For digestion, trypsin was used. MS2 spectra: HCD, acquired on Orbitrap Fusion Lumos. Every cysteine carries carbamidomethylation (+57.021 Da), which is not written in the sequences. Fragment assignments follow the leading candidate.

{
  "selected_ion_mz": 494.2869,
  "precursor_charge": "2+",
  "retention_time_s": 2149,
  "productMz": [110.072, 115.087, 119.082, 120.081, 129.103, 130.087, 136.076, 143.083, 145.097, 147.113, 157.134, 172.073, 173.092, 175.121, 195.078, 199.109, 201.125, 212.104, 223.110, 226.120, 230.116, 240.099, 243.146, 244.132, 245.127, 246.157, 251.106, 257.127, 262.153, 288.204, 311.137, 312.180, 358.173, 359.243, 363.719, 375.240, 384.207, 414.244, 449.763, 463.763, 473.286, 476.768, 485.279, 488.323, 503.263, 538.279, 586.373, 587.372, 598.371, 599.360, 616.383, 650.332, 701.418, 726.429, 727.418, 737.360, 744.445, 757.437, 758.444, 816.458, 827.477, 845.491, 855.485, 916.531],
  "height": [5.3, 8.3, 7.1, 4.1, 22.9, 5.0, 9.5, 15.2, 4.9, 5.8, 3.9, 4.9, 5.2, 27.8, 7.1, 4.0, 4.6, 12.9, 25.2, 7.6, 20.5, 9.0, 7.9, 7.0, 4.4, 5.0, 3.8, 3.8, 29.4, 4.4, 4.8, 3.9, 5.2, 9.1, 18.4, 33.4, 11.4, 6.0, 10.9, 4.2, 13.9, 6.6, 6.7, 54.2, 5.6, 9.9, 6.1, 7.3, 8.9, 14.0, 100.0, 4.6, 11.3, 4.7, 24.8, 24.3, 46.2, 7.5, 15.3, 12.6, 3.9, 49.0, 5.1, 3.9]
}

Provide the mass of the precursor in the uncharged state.
Computed: 986.559 Da. Method: (m/z − 1.00728) × 2.

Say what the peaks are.
115.087	a2
143.083	b2
145.097	int AT-CO
173.092	int AT
175.121	y1
201.125	int LS
212.104	int TQ-H2O
226.120	b3-H2O
230.116	int TQ
244.132	b3
245.127	y2-NH3
257.127	int QQ
262.153	y2
358.173	int TQQ
363.719	y6-H2O++
375.240	y3
414.244	y7-H2O++
449.763	y8-H2O++
485.279	precursor-H2O++
488.323	y4
598.371	y5-H2O
599.360	y5-NH3
616.383	y5
726.429	y6-H2O
727.418	y6-NH3
744.445	y6
827.477	y7-H2O
845.491	y7
916.531	y8

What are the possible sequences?
AATQQLLSR (very strong)

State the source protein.
ATP synthase F(1) complex subunit alpha, mitochondrial (ATP5F1A, P25705), residues 455 to 463.

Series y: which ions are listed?
y1, y2, y3, y4, y5, y6, y7 and y8.

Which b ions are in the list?
b2 and b3.